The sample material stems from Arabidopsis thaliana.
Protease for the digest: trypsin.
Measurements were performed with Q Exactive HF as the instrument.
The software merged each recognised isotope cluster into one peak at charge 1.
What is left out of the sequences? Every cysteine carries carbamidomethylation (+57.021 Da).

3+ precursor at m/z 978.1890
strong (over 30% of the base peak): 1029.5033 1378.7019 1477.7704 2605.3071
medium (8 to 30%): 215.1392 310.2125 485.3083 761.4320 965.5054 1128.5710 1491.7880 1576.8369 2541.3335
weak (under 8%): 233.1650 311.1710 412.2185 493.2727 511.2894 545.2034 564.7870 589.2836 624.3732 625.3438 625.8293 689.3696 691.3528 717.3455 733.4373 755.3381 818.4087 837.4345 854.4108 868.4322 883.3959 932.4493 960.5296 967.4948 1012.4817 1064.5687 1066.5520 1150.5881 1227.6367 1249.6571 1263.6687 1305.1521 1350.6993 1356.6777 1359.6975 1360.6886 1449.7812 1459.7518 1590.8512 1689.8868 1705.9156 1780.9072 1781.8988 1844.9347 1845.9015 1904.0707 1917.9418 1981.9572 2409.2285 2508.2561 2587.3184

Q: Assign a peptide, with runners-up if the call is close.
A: LTIPVNTVIHPEYVEVVPNEGM(ox)PLQK - 99%

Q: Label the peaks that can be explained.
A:
485.3083  y4
689.3696  y6 +GM(ox)
818.4087  y7 +E
932.4493  y8 +N
1029.5033  y9 +P
1128.5710  y10 +V
564.7870  y10++
1227.6367  y11 +V
1356.6777  y12 +E
1844.9347  y16
1981.9572  y17 +H
2409.2285  y21
2508.2561  y22 +V
2605.3071  y23 +P
1359.6975  y24++ +I
215.1392  b2 +LT
1705.9156  b15
1904.0707  b17 +VV
965.5054  y9-CH4SO
1012.4817  y9-NH3
1064.5687  y10-CH4SO
1780.9072  y16-CH4SO
2541.3335  y23-CH4SO
2587.3184  y23-H2O
1350.6993  y24-H2O++
310.2125  b3-H2O
311.1710  int(PVN)
412.2185  int(PVNT)
511.2894  int(PVNTV)
545.2034  int(PNEGM(ox))
624.3732  int(PVNTVI)
717.3455  int(PEYVEV)
1781.8988  y16-CH4SO 13C